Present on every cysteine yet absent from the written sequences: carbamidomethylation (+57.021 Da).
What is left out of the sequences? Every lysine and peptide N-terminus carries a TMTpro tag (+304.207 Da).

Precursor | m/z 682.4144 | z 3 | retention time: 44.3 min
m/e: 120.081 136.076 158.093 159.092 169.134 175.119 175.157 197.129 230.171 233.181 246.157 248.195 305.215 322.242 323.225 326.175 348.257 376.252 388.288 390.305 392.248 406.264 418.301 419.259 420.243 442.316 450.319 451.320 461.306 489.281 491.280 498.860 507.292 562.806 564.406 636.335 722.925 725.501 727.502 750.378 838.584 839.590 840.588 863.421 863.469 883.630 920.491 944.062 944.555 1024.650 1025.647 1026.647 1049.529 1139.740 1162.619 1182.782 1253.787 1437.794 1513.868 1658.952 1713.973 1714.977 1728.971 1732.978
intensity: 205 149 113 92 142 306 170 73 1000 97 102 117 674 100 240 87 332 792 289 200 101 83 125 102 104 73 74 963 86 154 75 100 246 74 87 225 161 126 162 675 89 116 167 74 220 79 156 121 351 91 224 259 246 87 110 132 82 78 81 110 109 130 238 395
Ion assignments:
451.320,y1
883.630,y2
442.316,y2++
498.860,y3++
1182.782,y5
376.252,b1
507.292,b2
636.335,b3
750.378,b4
863.469,b5
920.491,b6
1049.529,b7
1162.619,b8
489.281,b2-H2O
348.257,a1
305.215,cleaved tag
Potential peptides:
  AMENIGELKK	99%
Modified residues: only the fixed ones; Molecular formula: C72[13C]21H160N16[15N]6O25S; Error: +2.0 ppm; Cleavages seen: 9 of 9; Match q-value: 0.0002; Protein match: Probable ATP-dependent RNA helicase DDX46 (Ddx46, Q62780); Measured neutral mass: 2044.221 Da

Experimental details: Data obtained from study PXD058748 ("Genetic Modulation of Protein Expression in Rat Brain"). Material from Rattus norvegicus was analysed. Conditions of this sample: material: whole brain. Proteins were subjected to digestion with trypsin. Fragmentation was carried out by HCD, with Orbitrap Fusion as the instrument.